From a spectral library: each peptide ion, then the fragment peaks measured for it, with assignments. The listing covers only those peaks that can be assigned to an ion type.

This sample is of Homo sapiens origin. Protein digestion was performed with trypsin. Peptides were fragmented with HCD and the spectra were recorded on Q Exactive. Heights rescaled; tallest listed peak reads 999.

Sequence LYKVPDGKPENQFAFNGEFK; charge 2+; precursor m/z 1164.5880
129.102|803 (y1-H2O)
136.075|52 (imm. Y)
147.112|30 (y1)
186.123|38 (internal GK)
228.171|32 (internal KV)
249.159|140 (a2)
270.108|30 (internal PDG)
277.154|119 (b2)
292.165|101 (internal YK)
294.181|120 (y2)
398.203|220 (internal PDGK)
405.249|242 (b3)
476.322|78 (a4)
480.245|78 (y4)
486.307|209 (b4-H2O)
504.317|999 (b4)
594.287|93 (y5)
716.397|75 (b6)
741.355|99 (y6)
806.890|66 (y14^2)
812.393|88 (y7)
901.513|91 (b8)
904.419|45 (y16-NH3^2)
912.929|257 (y16^2)
959.460|70 (y8)
962.463|130 (y17^2)
1018.001|32 (b18^2)
1018.498|47 (b18^2 13C)
1026.509|78 (y18^2)
1155.585|41 (prec-H2O^2)
1156.076|113 (prec-NH3^2)
1201.558|64 (y10)
1410.638|57 (y12-NH3)
1427.655|508 (y12)
1516.777|35 (b13)
1555.757|34 (y13)
1595.742|30 (y14-NH3)
1612.774|208 (y14)
1806.838|53 (y16-H2O)
1807.834|122 (y16-NH3)
1824.853|639 (y16)
1923.932|33 (y17)
ID confidence: almost certain, 99%